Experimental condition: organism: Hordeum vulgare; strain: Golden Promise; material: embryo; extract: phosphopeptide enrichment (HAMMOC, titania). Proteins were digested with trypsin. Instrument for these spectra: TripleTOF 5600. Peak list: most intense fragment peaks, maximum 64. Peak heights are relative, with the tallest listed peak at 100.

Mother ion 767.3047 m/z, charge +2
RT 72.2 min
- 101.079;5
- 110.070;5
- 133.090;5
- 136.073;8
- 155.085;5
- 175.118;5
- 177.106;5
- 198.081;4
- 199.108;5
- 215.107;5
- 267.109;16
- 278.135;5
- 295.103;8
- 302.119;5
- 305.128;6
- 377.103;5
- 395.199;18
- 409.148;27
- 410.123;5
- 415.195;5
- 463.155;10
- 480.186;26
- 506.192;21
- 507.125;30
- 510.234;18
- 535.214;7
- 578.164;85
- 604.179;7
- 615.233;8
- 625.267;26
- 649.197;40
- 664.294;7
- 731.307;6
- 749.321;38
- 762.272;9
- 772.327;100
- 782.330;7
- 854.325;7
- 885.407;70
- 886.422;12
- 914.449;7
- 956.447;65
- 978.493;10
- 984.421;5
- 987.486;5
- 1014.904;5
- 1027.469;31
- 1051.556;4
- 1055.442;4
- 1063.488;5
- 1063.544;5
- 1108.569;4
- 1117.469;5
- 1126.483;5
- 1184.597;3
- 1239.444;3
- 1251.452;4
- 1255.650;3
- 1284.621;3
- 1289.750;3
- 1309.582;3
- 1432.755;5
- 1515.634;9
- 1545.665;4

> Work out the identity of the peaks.
175.118: y1; 395.199: y3; 510.234: y4; 625.267: y5; 772.327: y6; 885.407: y7; 956.447: y8; 1027.469: y9; 507.125: b5; 578.164: b6; 649.197: b7; 762.272: b8; 295.103: b4-H3PO4; 409.148: b5-H3PO4; 480.186: b6-H3PO4; 664.294: b8-H3PO4; 136.073: imm. Y

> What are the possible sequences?
[Gln->pyro-Glu]-QGS[Phospho]GNAALFDDYGR
Reliability: 0.99

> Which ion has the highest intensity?
The m/z 772.327 peak is y6, meaning the last 6 residues (FDDYGR), charge 1+.

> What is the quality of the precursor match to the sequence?
The theoretical value, m/z 767.3039, yields a relative error of +1.0 ppm.